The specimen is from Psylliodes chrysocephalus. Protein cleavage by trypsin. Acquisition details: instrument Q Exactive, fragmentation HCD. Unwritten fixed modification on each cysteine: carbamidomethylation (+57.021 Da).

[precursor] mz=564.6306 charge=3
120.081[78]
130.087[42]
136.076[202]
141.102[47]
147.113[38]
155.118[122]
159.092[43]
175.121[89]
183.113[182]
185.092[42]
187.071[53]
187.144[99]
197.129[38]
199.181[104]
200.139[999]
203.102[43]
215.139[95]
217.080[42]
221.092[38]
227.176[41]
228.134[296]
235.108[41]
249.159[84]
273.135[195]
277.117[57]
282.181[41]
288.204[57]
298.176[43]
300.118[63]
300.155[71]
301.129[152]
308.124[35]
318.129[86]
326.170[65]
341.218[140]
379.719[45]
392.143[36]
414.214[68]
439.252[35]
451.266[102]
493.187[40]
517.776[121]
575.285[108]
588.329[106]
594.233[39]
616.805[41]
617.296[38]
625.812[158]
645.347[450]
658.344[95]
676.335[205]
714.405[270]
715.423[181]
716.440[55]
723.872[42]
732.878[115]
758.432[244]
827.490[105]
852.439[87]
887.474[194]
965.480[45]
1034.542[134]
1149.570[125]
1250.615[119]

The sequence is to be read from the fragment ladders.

The precursor sits at m/z 564.6306 with charge 3+, so the neutral mass is 1690.870 Da.

y series, reading in from the C-terminus, initial value water plus a proton (19.018):
y1 175.121: +156.103 = R
y2 288.204: +113.083 = L/I
y3 451.266: +163.062 = Y
y4 588.329: +137.063 = H
y5 645.347: +57.018 = G
y6 758.432: +113.085 = L/I
y7 887.474: +129.042 = E
y8 1034.542: +147.068 = F
y9 1149.570: +115.028 = D
y10 1250.615: +101.045 = T
How far from the last y ion to MH+? 441.26 = a stretch of undetermined residues

b fragments, read from the N-terminus, starting with one proton (1.007):
b2 228.134: +227.127 = a gap, perhaps A + R, or L/I + N, or Q + V
b3 341.218: +113.084 = L/I
b ion 658.344: +317.126 = a gap, perhaps M + W

Across the two ladders, b 341.218 to the complement of y 1250.615: 101.05 = T

Reading, N- to C-terminus: <227.127>LTTDFELGHYLR (unresolved stretches are given as masses). Read L as L or I.

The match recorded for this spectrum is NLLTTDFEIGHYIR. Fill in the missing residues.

227.127 = NL (calculated 227.127)
The peptide's calculated mass is 1690.868 Da.

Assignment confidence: 99%
Annotation: Imm-F (120.081); Imm-Y (136.076); y1 (175.121); internal TT-H2O (185.092); internal LT-CO (187.144); internal LT-H2O (197.129); internal LL-CO (199.181); a2 (200.139); internal TT (203.102); internal LT (215.139); internal TD (217.080); internal LL (227.176); b2 (228.134); internal HY-CO (273.135); internal FE (277.117); y2 (288.204); internal TTD-H2O (300.118); internal EIG (300.155); internal HY (301.129); internal TTD (318.129); b3 (341.218); y6^2 (379.719); internal DFE (392.143); internal HYI (414.214); y3 (451.266); y8^2 (517.776); y9^2 (575.285); y4 (588.329); y10-H2O^2 (616.805); y10-NH3^2 (617.296); y10^2 (625.812); y5 (645.347); b6 (658.344); y11^2 (676.335); y12-H2O^2 (723.872); y12^2 (732.878); y6 (758.432); y7 (887.474); y8 (1034.542); y9 (1149.570); y10 (1250.615)